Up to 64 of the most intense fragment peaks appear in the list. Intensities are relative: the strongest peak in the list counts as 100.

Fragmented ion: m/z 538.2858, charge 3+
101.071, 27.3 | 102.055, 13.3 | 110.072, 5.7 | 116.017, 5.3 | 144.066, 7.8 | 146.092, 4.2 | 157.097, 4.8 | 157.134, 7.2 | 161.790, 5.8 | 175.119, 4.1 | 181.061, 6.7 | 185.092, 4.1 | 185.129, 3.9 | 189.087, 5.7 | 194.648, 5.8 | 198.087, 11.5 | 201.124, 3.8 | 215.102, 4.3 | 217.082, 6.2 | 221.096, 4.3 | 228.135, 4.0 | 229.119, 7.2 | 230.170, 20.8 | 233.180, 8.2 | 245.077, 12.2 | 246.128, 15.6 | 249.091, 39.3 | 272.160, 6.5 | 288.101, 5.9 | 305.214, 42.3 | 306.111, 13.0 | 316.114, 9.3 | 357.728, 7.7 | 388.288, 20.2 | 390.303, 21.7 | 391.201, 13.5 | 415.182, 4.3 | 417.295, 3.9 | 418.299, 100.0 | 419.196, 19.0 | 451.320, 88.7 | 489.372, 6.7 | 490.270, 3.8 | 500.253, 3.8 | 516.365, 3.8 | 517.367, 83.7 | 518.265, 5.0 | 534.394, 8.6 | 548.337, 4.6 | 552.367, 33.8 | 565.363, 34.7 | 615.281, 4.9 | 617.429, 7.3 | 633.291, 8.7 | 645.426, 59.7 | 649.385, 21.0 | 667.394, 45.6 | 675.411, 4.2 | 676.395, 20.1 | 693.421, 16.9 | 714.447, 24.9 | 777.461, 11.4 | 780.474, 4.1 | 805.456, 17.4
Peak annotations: 451.32: y1 +K(tmtpro), 552.37: y2 +T, 667.39: y3 +D, 780.47: y4 +I, 249.09: b2 +M(ox)T, 306.11: b3 +G, 419.20: b4 +L, 518.27: b5 +V, 633.29: b6 +D, 649.39: y3-H2O, 185.09: b2-CH4SO, 288.10: b3-H2O, 500.25: b5-H2O, 615.28: b6-H2O, 221.10: a2, 391.20: a4, 490.27: a5, 272.16: internal TGL, 316.11: internal DEA, 415.18: internal VDEA, 102.06: imm(E), 305.21: cleaved tag
Top hit: M(ox)TGLVDEAIDTK(tmtpro)
Est. probability: 0.99
Modifications: oxidation on M1 and a TMTpro tag on K12
Formula: C62[13C]7H118N14[15N]2O25S
Precursor mass error: +0.3 ppm
Explained intensity: 38%
Cleavages seen: 9 of 11
Measured neutral mass: 1611.836 Da

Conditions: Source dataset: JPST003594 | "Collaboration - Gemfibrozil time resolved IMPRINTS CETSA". Organism(s): Homo sapiens. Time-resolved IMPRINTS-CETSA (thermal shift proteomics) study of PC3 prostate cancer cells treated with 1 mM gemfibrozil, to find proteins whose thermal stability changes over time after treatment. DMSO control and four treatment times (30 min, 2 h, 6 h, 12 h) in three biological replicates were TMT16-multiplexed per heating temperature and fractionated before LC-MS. Sample conditions: strain: PC3; fraction: 18. Proteins were proteolysed with trypsin. Instrument: Q Exactive; fragmentation: HCD.